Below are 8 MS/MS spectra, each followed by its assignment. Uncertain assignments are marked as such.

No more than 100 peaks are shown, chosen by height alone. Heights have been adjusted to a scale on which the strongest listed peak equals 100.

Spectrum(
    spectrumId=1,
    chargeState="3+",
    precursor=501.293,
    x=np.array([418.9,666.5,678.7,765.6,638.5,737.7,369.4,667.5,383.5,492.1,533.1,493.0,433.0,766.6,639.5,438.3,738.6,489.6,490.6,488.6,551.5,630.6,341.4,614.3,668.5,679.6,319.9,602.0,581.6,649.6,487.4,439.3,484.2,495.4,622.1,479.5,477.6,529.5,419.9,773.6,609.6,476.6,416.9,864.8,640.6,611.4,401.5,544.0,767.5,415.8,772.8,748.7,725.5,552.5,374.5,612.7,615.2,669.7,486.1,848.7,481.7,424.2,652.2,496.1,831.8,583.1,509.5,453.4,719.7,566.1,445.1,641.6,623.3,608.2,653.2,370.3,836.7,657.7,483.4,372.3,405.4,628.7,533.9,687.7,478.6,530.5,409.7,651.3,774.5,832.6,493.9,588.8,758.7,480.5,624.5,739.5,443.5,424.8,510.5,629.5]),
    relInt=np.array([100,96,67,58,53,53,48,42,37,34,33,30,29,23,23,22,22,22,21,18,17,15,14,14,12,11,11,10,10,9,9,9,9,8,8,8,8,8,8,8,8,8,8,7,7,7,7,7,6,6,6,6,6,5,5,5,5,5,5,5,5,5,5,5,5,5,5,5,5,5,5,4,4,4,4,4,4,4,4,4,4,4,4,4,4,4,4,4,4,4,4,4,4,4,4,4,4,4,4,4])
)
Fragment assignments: b6(2+) 319.9; b3 341.4; b7(2+) 369.4; y6(2+) 383.5; b8(2+) 418.9; y7(2+) 433.0; y3 438.3; y3 13C 439.3; prec-18(3+) 495.4; b5 509.5; y9(2+) or b10(2+) 533.1; y4 551.5; y4 13C 552.5; y10(2+) 581.6; b6 638.5; b6 13C 639.5; y5 666.5; y5 13C 667.5; b12(2+) 678.7; b7 737.7; b7 13C 738.6; y6 765.6; y6 13C 766.6; b8 836.7
First choice: KVLPAEVVDLYQK
Estimated probability: 0.99
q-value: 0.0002

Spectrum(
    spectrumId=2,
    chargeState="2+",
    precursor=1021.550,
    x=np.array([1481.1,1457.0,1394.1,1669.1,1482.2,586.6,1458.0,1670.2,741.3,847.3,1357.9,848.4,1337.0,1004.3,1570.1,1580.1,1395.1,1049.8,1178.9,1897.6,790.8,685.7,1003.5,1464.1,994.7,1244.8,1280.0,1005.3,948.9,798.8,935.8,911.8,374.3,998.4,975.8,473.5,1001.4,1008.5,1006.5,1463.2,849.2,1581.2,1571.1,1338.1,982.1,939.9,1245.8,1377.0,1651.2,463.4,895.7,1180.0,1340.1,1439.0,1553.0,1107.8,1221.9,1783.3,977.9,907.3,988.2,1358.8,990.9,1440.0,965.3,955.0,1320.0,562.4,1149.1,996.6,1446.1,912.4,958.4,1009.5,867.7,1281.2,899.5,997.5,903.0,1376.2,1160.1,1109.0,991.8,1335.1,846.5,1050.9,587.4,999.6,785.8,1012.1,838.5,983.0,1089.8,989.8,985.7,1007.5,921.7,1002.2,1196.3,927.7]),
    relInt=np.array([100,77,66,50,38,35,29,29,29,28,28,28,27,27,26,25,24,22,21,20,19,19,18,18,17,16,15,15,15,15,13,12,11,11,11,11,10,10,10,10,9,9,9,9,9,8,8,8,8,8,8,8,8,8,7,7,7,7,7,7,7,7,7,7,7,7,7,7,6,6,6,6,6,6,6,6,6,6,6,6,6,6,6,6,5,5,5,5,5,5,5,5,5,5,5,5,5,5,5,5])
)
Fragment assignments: b4 463.4; y4 473.5; b5 562.4; y5 586.6; y5 13C 587.4; y6 685.7; y14(2+) 741.3; y15(2+) 790.8; y7 798.8; y16(2+) 847.3; y17(2+) 911.8; y8 935.8; b18(2+) 948.9; y9 1049.8; y9 13C 1050.9; b11-18 1089.8; b11 1107.8; b11 13C 1109.0; y10 1178.9; y10 13C 1180.0; b12 1244.8; b12 13C 1245.8; y11 1280.0; y11 13C 1281.2; y12-17 1320.0; y12 1337.0; y12 13C 1338.1; b13 1357.9; b13 13C 1358.8; y13-17 1377.0; y13 1394.1; y13 13C 1395.1; b14-18 1439.0; b14 1457.0; b14 13C 1458.0; y14-17 1464.1; y14 1481.1; y14 13C 1482.2; b15-17 1553.0; b15 1570.1; b15 13C 1571.1; y15 1580.1; y15 13C 1581.2; b16-18 1651.2; b16 1669.1; b16 13C 1670.2
First choice: GYELVSGGTENHLVLVNLK
Estimated probability: 0.99
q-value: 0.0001

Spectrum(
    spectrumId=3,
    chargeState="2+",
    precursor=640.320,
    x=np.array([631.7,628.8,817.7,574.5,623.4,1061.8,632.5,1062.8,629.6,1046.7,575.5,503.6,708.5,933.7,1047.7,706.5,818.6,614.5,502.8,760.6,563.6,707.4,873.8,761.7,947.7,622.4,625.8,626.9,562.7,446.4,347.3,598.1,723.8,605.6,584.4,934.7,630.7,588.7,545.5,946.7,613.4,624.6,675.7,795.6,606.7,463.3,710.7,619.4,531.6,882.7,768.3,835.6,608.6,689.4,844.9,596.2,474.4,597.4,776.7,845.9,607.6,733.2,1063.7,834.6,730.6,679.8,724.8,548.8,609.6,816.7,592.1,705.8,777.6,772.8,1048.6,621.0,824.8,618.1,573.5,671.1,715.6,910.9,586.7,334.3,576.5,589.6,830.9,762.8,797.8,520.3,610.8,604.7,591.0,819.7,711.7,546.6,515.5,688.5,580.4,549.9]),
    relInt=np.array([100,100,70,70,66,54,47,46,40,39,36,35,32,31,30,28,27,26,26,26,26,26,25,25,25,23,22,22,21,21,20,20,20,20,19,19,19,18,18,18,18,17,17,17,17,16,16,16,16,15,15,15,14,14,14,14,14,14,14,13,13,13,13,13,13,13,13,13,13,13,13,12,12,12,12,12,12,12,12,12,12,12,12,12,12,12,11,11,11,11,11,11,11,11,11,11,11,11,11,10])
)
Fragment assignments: b3 334.3; y3 347.3; y4 446.4; b4 463.3; y6 574.5; prec-18(2+) 631.7; b6-18 688.5; b6 706.5; y7 760.6; y8 817.7; y8 13C 818.6; b9 933.7; b9 13C 934.7; y9 946.7; b10 1046.7; b10 13C 1047.7; y10 1061.8; y10 13C 1062.8
First choice: AFDEGWGAVISK
Estimated probability: 0.99
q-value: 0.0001

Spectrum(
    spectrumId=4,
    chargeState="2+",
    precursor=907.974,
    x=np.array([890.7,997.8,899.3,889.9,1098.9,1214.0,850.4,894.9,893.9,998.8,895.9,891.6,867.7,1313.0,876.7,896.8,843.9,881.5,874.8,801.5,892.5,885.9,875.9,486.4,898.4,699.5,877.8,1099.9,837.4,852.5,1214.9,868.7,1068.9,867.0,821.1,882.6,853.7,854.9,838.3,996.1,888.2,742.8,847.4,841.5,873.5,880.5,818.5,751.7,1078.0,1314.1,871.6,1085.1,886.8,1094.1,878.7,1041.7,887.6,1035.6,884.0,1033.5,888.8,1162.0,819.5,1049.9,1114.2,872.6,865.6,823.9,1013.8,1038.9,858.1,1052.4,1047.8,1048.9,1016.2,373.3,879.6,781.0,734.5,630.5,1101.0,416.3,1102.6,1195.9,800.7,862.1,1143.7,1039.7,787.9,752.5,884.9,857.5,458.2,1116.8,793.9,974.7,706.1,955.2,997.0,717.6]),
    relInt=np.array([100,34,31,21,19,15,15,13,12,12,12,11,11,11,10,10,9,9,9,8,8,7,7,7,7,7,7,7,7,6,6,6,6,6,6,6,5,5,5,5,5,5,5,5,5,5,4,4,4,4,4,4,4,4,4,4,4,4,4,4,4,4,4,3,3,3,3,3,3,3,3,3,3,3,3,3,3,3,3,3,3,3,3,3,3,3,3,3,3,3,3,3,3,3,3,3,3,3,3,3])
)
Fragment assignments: b3-17 373.3; b6 717.6; y6 742.8; b7-18 800.7; b7-17 801.5; b7 818.5; y7 843.9; prec-18(2+) 899.3; y9 997.8; y9 13C 998.8; y10 1098.9; y10 13C 1099.9; y11-18 1195.9; y11 1214.0; y11 13C 1214.9; y12 1313.0; y12 13C 1314.1
First choice: QM(ox)NLVDTPGTNVILQR
Estimated probability: 0.90
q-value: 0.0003

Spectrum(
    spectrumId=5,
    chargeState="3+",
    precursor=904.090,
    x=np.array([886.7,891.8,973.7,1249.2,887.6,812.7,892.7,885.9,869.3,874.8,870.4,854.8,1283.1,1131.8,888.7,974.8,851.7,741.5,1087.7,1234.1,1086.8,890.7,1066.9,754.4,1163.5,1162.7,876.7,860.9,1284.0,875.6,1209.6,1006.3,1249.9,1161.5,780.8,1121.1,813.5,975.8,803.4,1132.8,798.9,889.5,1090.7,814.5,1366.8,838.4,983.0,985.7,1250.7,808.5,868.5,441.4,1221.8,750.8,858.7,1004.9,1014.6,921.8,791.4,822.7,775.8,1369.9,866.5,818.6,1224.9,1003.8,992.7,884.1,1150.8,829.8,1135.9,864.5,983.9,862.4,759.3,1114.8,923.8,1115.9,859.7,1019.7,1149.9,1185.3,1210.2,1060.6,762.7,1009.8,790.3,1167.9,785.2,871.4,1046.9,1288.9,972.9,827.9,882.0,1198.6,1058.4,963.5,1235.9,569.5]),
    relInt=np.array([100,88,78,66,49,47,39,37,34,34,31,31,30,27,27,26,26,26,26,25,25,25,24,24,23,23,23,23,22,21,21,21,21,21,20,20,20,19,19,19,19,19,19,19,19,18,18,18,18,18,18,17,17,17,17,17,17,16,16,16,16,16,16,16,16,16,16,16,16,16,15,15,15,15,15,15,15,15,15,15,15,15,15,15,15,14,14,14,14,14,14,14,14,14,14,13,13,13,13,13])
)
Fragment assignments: y3 441.4; y4 569.5; y6 741.5; b7 791.4; y15(2+) 854.8; b18(2+) 985.7; b21(2+) 1135.9; b11 1221.8; b23(2+) 1283.1
First choice: DVEDNFAIVFAAMGVNM(ox)ETAQFFK
Estimated probability: 0.75
Alternative assignments: DVEDNFAIVFAAM(ox)GVNMETAQFFK - 0.15
These differ only in where the modification sits.

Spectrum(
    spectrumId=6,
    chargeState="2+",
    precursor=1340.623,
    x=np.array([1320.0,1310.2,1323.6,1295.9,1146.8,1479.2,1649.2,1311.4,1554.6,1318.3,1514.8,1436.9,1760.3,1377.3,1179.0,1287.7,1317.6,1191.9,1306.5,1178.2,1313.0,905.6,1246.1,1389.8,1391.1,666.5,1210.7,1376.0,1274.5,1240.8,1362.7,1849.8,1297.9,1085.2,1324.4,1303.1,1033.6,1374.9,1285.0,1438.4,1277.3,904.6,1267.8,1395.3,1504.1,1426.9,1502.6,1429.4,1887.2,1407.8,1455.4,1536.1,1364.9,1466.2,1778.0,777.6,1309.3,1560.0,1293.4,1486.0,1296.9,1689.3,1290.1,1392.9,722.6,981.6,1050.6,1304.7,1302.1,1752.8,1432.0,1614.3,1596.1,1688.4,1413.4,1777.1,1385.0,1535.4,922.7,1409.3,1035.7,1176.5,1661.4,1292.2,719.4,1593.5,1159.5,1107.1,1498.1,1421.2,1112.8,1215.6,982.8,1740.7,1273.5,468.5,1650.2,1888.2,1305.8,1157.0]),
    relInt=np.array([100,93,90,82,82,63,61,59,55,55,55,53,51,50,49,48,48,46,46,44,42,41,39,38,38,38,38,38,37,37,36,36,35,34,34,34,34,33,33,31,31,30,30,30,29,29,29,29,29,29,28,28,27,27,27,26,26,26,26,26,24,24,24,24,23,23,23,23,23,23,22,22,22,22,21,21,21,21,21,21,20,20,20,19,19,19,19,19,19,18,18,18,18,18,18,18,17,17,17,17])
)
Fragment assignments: b6 666.5; b7-17 777.6; y8 904.6; b8-17 905.6; b8 922.7; y9 1033.6; b9 1050.6; y10 1146.8; y20(2+) 1176.5; b10 1179.0; y11 1246.1; y12 1374.9; y13-17 1486.0; b15 1777.1; b15 13C 1778.0; y16 1887.2; y16 13C 1888.2
First choice: (ac)-ATDHAQQQQQQEVIEEEEVSSPK
Estimated probability: 0.99
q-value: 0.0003

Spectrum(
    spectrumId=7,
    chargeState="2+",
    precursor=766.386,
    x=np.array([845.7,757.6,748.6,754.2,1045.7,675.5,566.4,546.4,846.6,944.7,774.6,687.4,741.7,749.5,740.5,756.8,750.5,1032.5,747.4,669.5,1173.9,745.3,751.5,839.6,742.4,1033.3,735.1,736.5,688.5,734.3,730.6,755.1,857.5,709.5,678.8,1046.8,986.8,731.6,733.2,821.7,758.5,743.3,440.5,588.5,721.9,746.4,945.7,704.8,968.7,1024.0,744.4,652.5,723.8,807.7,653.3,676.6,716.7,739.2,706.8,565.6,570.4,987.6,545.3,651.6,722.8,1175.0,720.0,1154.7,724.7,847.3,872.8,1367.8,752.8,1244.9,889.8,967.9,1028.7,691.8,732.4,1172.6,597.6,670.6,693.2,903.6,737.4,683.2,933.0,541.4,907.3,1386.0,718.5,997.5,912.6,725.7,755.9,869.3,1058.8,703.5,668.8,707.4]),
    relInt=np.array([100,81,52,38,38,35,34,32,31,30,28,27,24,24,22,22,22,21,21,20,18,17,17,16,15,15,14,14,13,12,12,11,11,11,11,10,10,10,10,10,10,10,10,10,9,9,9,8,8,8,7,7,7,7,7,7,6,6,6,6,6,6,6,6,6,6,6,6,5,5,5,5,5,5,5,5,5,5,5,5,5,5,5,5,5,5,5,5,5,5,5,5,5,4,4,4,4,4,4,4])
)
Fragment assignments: y6 546.4; b6-18 570.4; b6 588.5; b7-18 669.5; y7 675.5; y7 13C 676.6; b7 687.4; b7 13C 688.5; b8-18 740.5; prec-18(2+) 757.6; y8 774.6; b9-18 839.6; y9 845.7; y9 13C 846.6; b9 857.5; y10 944.7; y10 13C 945.7; b10-18 968.7; b10 986.8; b10 13C 987.6; y11-17 1028.7; y11 1045.7; y11 13C 1046.8; b12-18 1154.7; b12 1172.6; y12 1173.9; y12 13C 1175.0; y13 1244.9; b15-18 1367.8
First choice: ASEAQTVAVEGEGGVK
Estimated probability: 0.99
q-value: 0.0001

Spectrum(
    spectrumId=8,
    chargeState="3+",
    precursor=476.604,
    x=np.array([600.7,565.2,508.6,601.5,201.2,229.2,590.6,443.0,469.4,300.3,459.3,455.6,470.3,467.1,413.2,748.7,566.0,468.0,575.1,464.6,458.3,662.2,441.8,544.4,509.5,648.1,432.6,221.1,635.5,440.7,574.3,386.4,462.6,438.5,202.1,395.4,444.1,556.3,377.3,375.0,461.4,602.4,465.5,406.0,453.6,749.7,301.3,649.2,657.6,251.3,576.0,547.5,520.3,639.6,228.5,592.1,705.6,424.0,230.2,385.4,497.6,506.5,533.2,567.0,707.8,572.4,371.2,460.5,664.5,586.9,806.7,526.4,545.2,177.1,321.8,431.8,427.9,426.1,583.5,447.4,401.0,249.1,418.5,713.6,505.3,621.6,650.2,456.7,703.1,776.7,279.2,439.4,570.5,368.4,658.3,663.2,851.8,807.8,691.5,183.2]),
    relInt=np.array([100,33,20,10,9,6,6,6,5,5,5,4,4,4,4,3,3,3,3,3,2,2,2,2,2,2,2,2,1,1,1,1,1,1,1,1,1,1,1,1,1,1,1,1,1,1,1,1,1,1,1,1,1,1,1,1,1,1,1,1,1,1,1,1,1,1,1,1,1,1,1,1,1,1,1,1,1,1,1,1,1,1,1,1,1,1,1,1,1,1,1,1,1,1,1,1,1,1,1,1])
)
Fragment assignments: a2 201.2; b2 229.2; b3 300.3; b4 413.2; y7(2+) 443.0; b8(2+) 458.3; y8(2+) 508.6; b5 544.4; b5 13C 545.2; y9(2+) 565.2; y10(2+) 600.7
First choice: DLALMLEELKPR
Estimated probability: 0.90
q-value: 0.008

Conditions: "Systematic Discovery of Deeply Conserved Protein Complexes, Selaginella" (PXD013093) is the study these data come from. Organism: Selaginella moellendorffii. Digestion enzyme: trypsin. Which instrument? Orbitrap Fusion Lumos. Fragment masses are of low resolution, good to about 0.5 m/z.